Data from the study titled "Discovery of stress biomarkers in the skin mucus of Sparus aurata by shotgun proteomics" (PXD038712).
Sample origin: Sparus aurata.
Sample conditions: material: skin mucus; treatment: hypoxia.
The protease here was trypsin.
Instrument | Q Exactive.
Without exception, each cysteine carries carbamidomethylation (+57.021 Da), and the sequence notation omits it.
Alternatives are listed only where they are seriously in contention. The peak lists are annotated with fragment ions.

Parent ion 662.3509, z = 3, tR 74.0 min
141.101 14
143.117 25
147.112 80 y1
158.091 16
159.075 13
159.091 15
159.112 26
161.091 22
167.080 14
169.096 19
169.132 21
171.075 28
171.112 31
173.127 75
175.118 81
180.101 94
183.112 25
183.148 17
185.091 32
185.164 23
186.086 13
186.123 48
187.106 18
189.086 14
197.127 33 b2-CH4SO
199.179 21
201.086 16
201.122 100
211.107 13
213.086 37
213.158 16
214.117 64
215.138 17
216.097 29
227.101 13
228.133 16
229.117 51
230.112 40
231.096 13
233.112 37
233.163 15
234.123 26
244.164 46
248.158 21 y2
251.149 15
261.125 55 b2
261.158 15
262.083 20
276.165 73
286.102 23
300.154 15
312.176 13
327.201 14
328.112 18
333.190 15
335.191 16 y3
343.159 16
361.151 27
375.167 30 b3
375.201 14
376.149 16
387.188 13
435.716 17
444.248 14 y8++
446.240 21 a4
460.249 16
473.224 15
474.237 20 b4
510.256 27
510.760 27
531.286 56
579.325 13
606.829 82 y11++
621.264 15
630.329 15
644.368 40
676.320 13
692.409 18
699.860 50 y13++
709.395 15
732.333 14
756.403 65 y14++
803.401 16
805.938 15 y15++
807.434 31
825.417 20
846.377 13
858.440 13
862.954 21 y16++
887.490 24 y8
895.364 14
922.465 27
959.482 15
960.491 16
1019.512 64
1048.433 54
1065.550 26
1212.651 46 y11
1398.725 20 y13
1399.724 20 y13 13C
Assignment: IM[Oxidation]NVIGEPIDERGPISTK
Chance of being right: 0.99
Competing matches: none found
Modified residues: oxidation on M2
Chemical formula: C85H145N23O29S
Calculated mass: 1984.0299 Da
Precursor mass error: +0.5 ppm
Explained intensity: 23%
Bond coverage: 9 of 17
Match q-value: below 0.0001
Observed mass: 1984.031 Da